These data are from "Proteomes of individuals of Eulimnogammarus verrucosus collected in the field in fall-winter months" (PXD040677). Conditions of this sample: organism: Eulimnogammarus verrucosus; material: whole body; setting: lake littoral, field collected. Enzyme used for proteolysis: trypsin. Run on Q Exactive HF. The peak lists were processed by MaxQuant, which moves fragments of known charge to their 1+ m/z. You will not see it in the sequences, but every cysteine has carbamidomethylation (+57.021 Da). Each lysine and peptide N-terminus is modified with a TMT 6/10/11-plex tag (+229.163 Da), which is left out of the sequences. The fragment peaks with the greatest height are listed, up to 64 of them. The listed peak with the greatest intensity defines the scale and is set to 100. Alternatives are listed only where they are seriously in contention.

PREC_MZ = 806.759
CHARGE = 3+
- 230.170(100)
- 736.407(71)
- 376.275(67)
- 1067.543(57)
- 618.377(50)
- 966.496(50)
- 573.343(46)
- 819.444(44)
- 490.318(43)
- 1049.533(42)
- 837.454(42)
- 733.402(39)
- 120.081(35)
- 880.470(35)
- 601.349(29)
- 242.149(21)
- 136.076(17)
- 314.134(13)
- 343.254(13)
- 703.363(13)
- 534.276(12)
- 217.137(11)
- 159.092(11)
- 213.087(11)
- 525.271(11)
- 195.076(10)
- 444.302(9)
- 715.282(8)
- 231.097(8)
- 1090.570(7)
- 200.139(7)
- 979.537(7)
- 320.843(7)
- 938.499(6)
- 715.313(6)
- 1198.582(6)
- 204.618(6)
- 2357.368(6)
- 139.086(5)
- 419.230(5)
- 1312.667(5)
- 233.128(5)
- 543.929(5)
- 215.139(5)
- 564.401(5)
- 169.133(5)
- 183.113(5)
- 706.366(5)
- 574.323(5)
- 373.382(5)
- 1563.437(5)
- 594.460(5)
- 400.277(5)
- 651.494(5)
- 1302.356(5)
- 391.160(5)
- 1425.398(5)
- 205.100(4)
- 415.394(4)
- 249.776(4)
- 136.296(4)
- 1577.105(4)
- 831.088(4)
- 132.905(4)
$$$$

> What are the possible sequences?
LTEYTETMLQVFDQNK
Conf.: 0.99

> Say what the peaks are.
{"y1": 376.28, "y2": 490.32, "y3": 618.38, "y4": 733.40, "y5": 880.47, "y6": 979.54, "b1": 343.25, "b2": 444.30, "b3": 573.34, "b4": 736.41, "b5": 837.45, "b6": 966.50, "b7": 1067.54, "b8": 1198.58, "y3-NH3": 601.35, "y7-NH3": 1090.57, "b5-H2O": 819.44, "b7-H2O": 1049.53, "a6": 938.50, "internal TE-H2O": 213.09, "internal TE": 231.10, "internal LQ": 242.15, "internal FDQ": 391.16, "imm. F": 120.08, "imm. Y": 136.08, "cleaved tag": 230.17}

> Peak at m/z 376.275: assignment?
You are looking at y1 at m/z 376.275, which corresponds to the last residue (K), charge 1+.

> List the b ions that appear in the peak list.
b1, b2, b3, b4, b5, b6, b7 and b8.